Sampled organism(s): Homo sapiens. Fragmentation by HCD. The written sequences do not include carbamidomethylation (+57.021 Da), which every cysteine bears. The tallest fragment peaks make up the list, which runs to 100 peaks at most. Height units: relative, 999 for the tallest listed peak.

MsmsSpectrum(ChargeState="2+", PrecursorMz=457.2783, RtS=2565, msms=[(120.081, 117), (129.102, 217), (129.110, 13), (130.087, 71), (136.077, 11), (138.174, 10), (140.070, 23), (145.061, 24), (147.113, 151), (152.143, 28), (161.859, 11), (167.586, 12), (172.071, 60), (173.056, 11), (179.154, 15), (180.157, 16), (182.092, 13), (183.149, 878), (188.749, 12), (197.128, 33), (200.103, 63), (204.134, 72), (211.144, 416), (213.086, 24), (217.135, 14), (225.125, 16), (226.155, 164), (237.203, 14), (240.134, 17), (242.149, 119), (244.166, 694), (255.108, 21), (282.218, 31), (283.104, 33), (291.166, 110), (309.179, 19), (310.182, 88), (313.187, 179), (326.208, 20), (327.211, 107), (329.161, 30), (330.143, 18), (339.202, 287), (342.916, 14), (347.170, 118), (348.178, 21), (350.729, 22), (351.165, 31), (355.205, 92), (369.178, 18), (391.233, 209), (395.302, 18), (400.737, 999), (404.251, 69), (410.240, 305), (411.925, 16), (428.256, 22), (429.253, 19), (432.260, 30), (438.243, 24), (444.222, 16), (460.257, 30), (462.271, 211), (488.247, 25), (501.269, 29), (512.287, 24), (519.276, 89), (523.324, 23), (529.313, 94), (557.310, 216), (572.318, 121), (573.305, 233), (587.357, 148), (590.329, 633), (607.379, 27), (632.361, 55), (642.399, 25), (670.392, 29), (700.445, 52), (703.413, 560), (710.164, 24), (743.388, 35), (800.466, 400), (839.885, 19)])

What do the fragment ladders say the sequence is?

The 2+ precursor ion, m/z 457.2783, has neutral mass 912.542 Da.

From a start of water plus a proton (19.018), the y ions read from the C-terminal end:
y1 147.113: +128.095 = K
y2 244.166: +97.053 = P
y3 391.233: +147.067 = F
y4 462.271: +71.038 = A
y5 590.329: +128.058 = Q
y6 703.413: +113.084 = L/I
y7 800.466: +97.053 = P
Last y ion to MH+: 113.08 = L/I

b series read N-terminus first; origin at a proton (1.007):
b2 211.144: +210.137 = a gap that could be L/I + P
b(n) 523.324: +312.180 = a gap, not read here
b(n) 670.392: +147.068 = F
Mass difference, last b ion to MH+ minus H2O: 225.15 = a gap that could be K + P

The assignment is LPIQAFPK, and calculation gives its mass as 912.543 Da. The mass differences alone cannot distinguish L from I.

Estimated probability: 0.99
Fragment annotation:
  120.081 imm. F
  129.102 y1-H2O
  130.087 y1-NH3
  147.113 y1
  183.149 a2
  200.103 int QA
  211.144 b2
  226.155 y2-H2O
  242.149 int IQ
  244.166 y2
  313.187 int IQA
  339.202 int PIQ
  347.170 int QAF
  391.233 y3
  400.737 y7++
  410.240 int PIQA
  444.222 int QAFP
  460.257 int IQAF
  462.271 y4
  523.324 b5
  557.310 int PIQAF
  573.305 y5-NH3
  590.329 y5
  642.399 a6
  670.392 b6
  703.413 y6
  800.466 y7